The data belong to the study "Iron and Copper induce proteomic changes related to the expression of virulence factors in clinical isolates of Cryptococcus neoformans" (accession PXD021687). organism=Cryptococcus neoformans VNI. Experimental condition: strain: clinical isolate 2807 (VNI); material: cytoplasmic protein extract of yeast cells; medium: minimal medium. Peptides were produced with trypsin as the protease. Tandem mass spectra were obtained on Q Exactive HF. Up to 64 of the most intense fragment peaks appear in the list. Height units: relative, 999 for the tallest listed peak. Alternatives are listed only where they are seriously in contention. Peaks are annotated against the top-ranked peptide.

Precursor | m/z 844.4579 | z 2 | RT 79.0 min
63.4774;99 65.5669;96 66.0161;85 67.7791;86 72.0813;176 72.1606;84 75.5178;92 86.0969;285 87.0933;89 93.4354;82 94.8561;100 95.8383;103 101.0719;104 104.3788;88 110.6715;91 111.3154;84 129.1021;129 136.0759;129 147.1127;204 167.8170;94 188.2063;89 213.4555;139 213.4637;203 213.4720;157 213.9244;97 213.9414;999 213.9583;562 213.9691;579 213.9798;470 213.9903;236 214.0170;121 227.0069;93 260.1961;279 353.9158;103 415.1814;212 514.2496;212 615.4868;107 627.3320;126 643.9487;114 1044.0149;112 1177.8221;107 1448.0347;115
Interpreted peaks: 72.08 [imm V] | 86.10 [imm L/I] | 129.10 [y1-H2O] | 147.11 [y1] | 260.20 [y2] | 415.18 [b4] | 514.25 [b5] | 627.33 [b6]
Best candidate: LDADVISIEASKADLK
Posterior probability: 0.90
Elemental formula: C73H126N18O27 | Calculated mass: 1686.9040 Da | Intensity explained: 22% | Bond coverage: 5 of 15 | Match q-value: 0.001 | Protein's organism: Cryptococcus neoformans | Precursor neutral mass: 1686.901 Da